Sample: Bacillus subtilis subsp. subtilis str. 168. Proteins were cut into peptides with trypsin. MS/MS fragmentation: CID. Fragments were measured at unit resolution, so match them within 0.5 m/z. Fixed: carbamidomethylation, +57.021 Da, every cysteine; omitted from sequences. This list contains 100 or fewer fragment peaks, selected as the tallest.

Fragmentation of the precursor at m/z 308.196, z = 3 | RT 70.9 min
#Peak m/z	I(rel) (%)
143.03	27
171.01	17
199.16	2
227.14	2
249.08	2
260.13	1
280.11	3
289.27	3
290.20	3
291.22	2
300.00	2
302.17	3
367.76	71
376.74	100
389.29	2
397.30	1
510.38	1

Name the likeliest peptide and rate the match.
1. GIELLHLK (near certain, 99%)

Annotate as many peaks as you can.
143.03: a2, 171.01: b2, 289.27: y7^3+, 300.00: b3, 302.17: parent-H2O^3+, 367.76: y6-H2O^2+, 376.74: y6^2+, 510.38: y4

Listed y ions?
y4, y6 and y7.

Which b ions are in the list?
b2 and b3.

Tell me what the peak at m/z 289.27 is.
You are looking at y7^3+ at m/z 289.27, which corresponds to the last 7 residues (IELLHLK), charge 3+.